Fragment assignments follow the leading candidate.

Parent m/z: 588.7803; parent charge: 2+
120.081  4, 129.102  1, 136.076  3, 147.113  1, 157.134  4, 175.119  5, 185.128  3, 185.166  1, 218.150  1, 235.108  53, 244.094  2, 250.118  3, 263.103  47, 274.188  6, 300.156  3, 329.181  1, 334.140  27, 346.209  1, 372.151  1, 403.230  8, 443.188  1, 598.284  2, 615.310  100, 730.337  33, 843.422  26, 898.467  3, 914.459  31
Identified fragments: 120.081 [imm. F]; 157.134 [int. AL-CO]; 175.119 [y1]; 185.128 [int. AL]; 235.108 [a2]; 263.103 [b2]; 274.188 [y2]; 300.156 [int. ALD]; 334.140 [b3]; 403.230 [y3]; 598.284 [y5-NH3]; 615.310 [y5]; 730.337 [y6]; 843.422 [y7]; 914.459 [y8]
Peptide call: DFALDPDEVR
How sure: 0.99
PTMs: none
Elemental formula: C51H77N13O19
Theoretical neutral mass: 1175.5459 Da
Mass error: +0.2 ppm
Explained intensity: 94%
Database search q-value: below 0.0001
Observed mass: 1175.546 Da

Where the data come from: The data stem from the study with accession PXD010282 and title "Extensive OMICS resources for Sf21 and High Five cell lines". Organisms in this study: Spodoptera frugiperda and Trichoplusia ni. Experimental condition: strain: High Five; material: cells; extract: tryptic peptides, high pH reversed-phase prefractionated; method: MaxQuant Andromeda peak list, HCD FTMS. The digesting enzyme was trypsin. The software merged each recognised isotope cluster into one peak at charge 1.